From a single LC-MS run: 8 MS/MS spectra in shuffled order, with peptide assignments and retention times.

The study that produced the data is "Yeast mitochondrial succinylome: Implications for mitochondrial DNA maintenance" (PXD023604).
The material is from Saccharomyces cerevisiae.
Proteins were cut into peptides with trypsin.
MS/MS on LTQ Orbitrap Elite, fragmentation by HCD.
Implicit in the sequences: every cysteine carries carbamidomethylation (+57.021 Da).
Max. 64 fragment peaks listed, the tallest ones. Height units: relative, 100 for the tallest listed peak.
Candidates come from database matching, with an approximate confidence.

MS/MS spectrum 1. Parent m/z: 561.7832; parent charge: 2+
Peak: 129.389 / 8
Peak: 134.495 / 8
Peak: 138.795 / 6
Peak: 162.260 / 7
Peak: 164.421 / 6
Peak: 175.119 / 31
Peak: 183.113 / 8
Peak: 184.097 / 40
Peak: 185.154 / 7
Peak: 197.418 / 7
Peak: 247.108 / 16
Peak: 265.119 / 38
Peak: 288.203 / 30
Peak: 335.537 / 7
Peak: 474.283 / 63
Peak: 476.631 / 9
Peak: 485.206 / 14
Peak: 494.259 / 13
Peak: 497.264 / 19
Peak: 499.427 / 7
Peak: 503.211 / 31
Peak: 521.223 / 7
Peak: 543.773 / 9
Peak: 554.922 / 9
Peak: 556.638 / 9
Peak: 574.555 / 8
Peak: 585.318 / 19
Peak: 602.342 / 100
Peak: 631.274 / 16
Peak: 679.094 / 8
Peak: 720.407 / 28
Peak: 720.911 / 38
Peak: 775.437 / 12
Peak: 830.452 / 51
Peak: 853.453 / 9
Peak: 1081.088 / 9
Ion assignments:
  175.119 y1 +R
  288.203 y2 +L
  474.283 y3 +W
  602.342 y4 +Q
  830.452 y5 +K[Succinyl]
  497.264 y6++ +Y
  521.223 b3 +EYK[Succinyl]
  585.318 y4-NH3
  503.211 b3-H2O
  631.274 b4-H2O
  265.119 a2
Proposed peptides:
  EYK[Succinyl]QWLR (firm)
RT (min): 100.8

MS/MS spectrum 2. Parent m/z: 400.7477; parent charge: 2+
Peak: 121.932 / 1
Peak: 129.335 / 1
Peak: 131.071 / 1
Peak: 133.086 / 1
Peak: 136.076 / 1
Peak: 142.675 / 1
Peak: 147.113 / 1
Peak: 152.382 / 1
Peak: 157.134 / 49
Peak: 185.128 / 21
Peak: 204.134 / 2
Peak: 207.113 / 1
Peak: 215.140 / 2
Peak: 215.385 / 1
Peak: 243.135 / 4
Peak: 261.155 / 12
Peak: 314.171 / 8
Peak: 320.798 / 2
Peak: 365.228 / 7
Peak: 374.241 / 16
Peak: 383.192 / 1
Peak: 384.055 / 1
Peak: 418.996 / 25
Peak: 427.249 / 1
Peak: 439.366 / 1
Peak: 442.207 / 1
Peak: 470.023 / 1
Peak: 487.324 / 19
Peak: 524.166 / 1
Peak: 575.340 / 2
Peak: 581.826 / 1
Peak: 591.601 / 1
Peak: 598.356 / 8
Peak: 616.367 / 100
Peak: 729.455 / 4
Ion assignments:
  147.113 y1 +K
  204.134 y2 +G
  261.155 y3 +G
  374.241 y4 +L
  487.324 y5 +I
  616.367 y6 +E
  729.455 y7 +I
  365.228 y7++
  185.128 b2 +AI
  314.171 b3 +E
  427.249 b4 +I
  598.356 y6-H2O
  157.134 a2
  215.140 int. IE-CO
  243.135 int. IE
Proposed peptides:
  AIEILGGK (firm)
RT (min): 83.1

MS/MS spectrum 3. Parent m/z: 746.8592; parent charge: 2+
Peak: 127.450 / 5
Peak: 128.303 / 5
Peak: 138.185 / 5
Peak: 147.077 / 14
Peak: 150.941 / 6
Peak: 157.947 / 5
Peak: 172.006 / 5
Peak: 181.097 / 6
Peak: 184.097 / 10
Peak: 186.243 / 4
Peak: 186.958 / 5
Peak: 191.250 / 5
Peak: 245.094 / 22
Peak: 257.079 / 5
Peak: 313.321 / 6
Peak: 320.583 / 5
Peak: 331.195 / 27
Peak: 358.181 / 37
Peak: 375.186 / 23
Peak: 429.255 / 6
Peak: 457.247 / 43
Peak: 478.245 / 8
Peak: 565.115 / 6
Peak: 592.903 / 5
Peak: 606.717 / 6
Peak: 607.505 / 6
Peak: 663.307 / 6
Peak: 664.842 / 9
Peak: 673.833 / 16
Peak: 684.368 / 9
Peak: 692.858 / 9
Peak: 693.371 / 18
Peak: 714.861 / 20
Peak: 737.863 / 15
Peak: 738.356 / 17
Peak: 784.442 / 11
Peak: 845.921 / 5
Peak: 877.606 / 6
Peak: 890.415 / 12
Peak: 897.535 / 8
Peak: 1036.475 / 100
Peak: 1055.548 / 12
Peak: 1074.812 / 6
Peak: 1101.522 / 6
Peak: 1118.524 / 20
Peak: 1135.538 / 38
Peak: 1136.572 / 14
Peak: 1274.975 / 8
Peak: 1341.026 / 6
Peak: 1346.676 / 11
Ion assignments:
  147.077 y1 +Q
  375.186 y2 +K[Succinyl]
  1036.475 y7
  1135.538 y8 +V
  245.094 b2 +M[Oxidation]P
  358.181 b3 +L
  457.247 b4 +V
  478.245 b8++
  1118.524 b9 +Y
  673.833 b10++ +K[Succinyl]
  664.842 y10-NH3++
  181.097 b2-CH4SO
  429.255 a4
  714.861 precursor-CH4SO++
  737.863 precursor-H2O++
  738.356 precursor-NH3++
Proposed peptides:
  M[Oxidation]PLVPTHYYK[Succinyl]Q (firm)
RT (min): 97.2

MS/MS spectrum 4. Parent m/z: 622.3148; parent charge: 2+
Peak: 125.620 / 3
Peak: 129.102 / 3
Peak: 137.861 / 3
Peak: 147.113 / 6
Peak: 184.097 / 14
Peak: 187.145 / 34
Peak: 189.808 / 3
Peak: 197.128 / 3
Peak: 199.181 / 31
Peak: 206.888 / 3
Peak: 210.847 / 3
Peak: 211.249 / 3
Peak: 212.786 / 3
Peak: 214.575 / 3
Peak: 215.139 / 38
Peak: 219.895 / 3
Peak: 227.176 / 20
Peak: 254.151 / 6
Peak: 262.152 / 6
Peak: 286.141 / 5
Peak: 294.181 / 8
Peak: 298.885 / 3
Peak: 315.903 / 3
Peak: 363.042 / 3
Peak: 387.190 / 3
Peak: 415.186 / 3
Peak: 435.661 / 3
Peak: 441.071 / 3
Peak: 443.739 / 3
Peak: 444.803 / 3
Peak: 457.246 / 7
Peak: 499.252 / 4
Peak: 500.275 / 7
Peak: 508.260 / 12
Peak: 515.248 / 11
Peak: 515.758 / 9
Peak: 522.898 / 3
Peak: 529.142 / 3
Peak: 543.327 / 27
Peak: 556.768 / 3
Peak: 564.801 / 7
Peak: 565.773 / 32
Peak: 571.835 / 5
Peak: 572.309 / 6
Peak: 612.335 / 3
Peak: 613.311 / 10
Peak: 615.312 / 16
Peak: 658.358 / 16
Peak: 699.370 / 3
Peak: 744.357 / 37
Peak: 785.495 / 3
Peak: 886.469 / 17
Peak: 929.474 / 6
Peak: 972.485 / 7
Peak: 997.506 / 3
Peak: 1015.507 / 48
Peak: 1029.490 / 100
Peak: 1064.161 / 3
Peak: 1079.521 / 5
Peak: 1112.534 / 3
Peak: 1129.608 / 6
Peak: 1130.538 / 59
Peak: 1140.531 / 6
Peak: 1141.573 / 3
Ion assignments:
  147.113 y1 +K
  294.181 y2 +F
  457.246 y3 +Y
  615.312 y5 +GT
  744.357 y6 +E
  1029.490 y8 +GK[Succinyl]
  515.248 y8++
  1130.538 y9 +T
  565.773 y9++
  215.139 b2 +IT
  500.275 b4 +GK[Succinyl]
  129.102 y1-H2O
  1112.534 y9-H2O
  556.768 y9-H2O++
  197.128 b2-H2O
  254.151 b3-H2O
  187.145 a2
  613.311 precursor-H2O++
  286.141 int. GK[Succinyl]
  387.190 int. TGK[Succinyl]
  415.186 int. GK[Succinyl]E
Proposed peptides:
  ITGK[Succinyl]EGTYFK (firm)
RT (min): 85.8

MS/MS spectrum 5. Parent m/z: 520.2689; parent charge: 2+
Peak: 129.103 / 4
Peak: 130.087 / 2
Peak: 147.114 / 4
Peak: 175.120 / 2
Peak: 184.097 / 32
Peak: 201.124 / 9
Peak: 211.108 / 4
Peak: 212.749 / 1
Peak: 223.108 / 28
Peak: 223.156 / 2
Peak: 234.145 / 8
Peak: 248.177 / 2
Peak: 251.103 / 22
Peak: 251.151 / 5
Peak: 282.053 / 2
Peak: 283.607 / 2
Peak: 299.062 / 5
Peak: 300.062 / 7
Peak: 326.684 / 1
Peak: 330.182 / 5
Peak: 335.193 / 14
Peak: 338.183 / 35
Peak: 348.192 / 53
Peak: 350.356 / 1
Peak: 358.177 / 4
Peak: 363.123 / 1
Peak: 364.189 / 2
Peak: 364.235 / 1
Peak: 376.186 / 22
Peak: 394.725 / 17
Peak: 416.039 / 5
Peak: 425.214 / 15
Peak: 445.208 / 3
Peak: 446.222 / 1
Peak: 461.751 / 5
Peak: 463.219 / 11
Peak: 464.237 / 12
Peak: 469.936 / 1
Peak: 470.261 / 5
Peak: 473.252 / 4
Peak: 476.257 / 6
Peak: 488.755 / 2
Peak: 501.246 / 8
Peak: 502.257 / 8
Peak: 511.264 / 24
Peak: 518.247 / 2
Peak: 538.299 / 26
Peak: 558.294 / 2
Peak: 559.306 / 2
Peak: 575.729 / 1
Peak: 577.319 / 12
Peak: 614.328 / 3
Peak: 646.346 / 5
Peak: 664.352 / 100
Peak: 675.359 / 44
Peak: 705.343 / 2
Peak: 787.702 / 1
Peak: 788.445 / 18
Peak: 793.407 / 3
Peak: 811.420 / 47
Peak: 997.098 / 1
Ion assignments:
  147.114 y1 +K
  234.145 y2 +S
  335.193 y3 +T
  464.237 y4 +E
  577.319 y5 +I
  664.352 y6 +S
  811.420 y7 +F
  376.186 b2 +K[Succinyl]F
  463.219 b3 +S
  705.343 b5 +IE
  129.103 y1-H2O
  130.087 y1-NH3
  446.222 y4-H2O
  559.306 y5-H2O
  646.346 y6-H2O
  793.407 y7-H2O
  358.177 b2-H2O
  445.208 b3-H2O
  558.294 b4-H2O
  201.124 a1
  348.192 a2
  511.264 precursor-H2O++
Proposed peptides:
  K[Succinyl]FSIETSK (firm)
RT (min): 78.8

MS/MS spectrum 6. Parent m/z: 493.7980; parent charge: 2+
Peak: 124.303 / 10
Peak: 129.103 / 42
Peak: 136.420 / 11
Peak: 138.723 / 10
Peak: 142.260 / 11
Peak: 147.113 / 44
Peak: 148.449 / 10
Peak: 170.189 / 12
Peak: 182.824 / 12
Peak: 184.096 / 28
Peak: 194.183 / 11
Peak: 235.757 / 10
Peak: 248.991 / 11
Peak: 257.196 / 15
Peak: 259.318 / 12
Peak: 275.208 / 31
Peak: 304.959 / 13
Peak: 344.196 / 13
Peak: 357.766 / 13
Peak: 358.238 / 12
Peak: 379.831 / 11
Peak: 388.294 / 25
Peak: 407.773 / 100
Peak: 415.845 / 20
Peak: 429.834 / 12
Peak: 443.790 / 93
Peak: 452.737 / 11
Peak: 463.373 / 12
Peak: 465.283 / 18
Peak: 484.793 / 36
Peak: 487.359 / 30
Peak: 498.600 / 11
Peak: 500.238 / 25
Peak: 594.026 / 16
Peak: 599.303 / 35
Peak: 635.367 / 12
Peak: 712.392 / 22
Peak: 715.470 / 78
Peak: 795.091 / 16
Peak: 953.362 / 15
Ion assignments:
  147.113 y1 +K
  275.208 y2 +K
  388.294 y3 +L
  487.359 y4 +V
  715.470 y5 +K[Succinyl]
  358.238 y5++
  407.773 y6++ +V
  465.283 y7++ +D
  500.238 b4
  599.303 b5 +V
  712.392 b6 +L
  129.103 y1-H2O
  257.196 y2-H2O
  484.793 precursor-H2O++
Proposed peptides:
  GDVK[Succinyl]VLKK (firm)
RT (min): 44.2

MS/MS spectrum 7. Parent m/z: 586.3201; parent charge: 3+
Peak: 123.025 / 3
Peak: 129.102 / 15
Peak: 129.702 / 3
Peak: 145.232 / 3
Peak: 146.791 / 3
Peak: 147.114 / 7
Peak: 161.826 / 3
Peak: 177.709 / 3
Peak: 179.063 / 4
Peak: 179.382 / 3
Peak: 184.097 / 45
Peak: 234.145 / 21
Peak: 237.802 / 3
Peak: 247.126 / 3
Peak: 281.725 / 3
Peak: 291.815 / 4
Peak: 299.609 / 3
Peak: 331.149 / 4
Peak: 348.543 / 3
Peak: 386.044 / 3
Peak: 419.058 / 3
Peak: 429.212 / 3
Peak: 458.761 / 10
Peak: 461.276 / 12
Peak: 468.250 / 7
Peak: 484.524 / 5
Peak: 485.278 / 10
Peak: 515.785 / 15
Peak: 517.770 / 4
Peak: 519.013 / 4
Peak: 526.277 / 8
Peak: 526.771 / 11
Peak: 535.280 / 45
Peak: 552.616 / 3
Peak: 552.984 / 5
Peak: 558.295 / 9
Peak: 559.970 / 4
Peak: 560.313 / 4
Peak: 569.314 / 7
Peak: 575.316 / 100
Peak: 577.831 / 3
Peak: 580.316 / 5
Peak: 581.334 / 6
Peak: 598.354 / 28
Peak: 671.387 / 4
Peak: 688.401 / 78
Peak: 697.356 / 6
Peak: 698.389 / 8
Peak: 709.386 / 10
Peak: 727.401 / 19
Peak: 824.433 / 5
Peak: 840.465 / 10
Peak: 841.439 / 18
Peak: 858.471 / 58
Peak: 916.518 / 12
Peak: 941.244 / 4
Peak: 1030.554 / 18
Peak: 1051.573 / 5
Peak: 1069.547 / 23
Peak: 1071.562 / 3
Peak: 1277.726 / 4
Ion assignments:
  147.114 y1 +K
  234.145 y2 +S
  461.276 y4 +NL
  575.316 y5 +N
  688.401 y6 +I
  916.518 y7 +K[Succinyl]
  458.761 y7++
  1030.554 y8 +N
  515.785 y8++
  485.278 b4
  598.354 b5 +L
  727.401 b6 +E
  841.439 b7 +N
  1069.547 b8 +K[Succinyl]
  535.280 b8++
  129.102 y1-H2O
  558.295 y5-NH3
  468.250 b4-NH3
  581.334 b5-NH3
  709.386 b6-H2O
  526.277 b8-H2O++
  526.771 b8-NH3++
  697.356 b11-NH3++
  580.316 precursor-H2O+++
  429.212 int. NNLS
Proposed peptides:
  KLENLENK[Succinyl]INNLSK (firm)
RT (min): 110.3

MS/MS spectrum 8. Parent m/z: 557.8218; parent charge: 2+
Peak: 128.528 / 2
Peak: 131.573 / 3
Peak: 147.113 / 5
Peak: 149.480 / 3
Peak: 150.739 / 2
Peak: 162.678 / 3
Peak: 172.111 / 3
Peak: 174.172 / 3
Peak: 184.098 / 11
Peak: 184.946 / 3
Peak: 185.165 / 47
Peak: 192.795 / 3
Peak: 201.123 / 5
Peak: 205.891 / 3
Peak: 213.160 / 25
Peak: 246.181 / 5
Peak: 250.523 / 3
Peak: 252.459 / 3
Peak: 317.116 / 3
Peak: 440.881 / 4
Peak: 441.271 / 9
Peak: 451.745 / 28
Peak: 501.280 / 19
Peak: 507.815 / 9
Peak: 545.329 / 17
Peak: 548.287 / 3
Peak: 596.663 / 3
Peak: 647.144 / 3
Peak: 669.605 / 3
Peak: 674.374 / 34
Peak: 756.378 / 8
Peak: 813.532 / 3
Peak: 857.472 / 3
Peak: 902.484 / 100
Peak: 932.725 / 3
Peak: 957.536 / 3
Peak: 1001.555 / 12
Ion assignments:
  147.113 y1 +K
  246.181 y2 +V
  545.329 y5 +GEL
  674.374 y6 +E
  902.484 y7 +K[Succinyl]
  451.745 y7++
  1001.555 y8 +V
  501.280 y8++
  213.160 b2 +LV
  441.271 b3 +K[Succinyl]
  756.378 b6 +EGE
  185.165 a2
Proposed peptides:
  LVK[Succinyl]EGELVK (firm)
RT (min): 80.7